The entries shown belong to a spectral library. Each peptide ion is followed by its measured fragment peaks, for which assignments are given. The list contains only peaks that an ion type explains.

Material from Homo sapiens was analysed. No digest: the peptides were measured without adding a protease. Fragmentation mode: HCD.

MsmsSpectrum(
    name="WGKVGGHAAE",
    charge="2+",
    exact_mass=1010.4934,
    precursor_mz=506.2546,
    mz_values=np.array([148.06, 159.09, 216.11, 219.10, 361.69, 397.21, 424.21, 432.73, 497.25, 497.74, 541.24, 640.30, 825.42]),
    intensity_values=np.array([22, 34, 13, 17, 13, 35, 30, 31, 46, 100, 21, 27, 21]),
    annotation=["y1", "imm W", "a2", "y2", "b7^2", "b8^2", "b9-NH3^2", "b9^2", "precursor-H2O^2", "precursor-NH3^2", "y6", "y7", "y9"]
)
Est. probability: 99%

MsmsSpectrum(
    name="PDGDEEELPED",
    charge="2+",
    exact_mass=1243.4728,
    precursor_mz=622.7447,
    mz_values=np.array([245.08, 263.09, 342.13, 360.14, 385.13, 514.18, 613.75, 772.27, 867.34, 885.35]),
    intensity_values=np.array([14, 7, 12, 100, 17, 8, 11, 16, 7, 22]),
    annotation=["y2-H2O", "y2", "y3-H2O", "y3", "b4", "b5", "precursor-H2O^2", "b7", "b8-H2O", "b8"]
)
Est. probability: 99%

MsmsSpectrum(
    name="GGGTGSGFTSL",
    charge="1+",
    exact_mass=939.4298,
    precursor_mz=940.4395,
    mz_values=np.array([189.09, 219.13, 306.14, 320.18, 330.14, 349.15, 393.18, 399.16, 417.17, 449.24, 456.18, 467.25, 474.19, 506.26, 524.27, 593.27, 603.25, 611.30, 621.26, 650.32, 668.32, 694.31, 704.30, 722.31, 769.37, 781.35, 791.33, 808.38, 809.34, 826.39, 922.43]),
    intensity_values=np.array([4, 5, 8, 12, 5, 5, 12, 24, 10, 5, 25, 7, 7, 9, 8, 21, 100, 12, 29, 7, 28, 10, 82, 32, 11, 6, 47, 5, 20, 11, 39]),
    annotation=["internal TS", "y2", "internal GFT", "y3", "b5", "internal GSGF", "internal SGFT", "b6-H2O", "b6", "y4-H2O", "b7-H2O", "y4", "b7", "y5-H2O", "y5", "a8", "b8-H2O", "y6", "b8", "y7-H2O", "y7", "a9", "b9-H2O", "b9", "y8", "a10", "b10-H2O", "y9-H2O", "b10", "y9", "precursor-H2O"]
)
Est. probability: 99%

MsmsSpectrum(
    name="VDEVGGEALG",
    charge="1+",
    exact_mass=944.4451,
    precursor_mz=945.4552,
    mz_values=np.array([189.12, 258.11, 315.13, 343.16, 344.15, 401.17, 415.22, 428.21, 443.21, 500.23, 503.24, 539.25, 557.26, 602.31, 668.29, 686.30, 729.34, 739.33, 757.34, 842.43, 852.41, 870.42, 927.44]),
    intensity_values=np.array([10, 11, 35, 14, 40, 16, 8, 43, 32, 14, 16, 11, 21, 12, 16, 52, 23, 34, 100, 23, 26, 63, 11]),
    annotation=["y2", "internal GEA", "internal GGEA", "internal EVGG", "b3", "internal DEVG", "a4", "y5-H2O", "b4", "b5", "y6", "b6-H2O", "b6", "y7", "b7-H2O", "b7", "a8", "b8-H2O", "b8", "a9", "b9-H2O", "b9", "precursor-H2O"]
)
Est. probability: 99%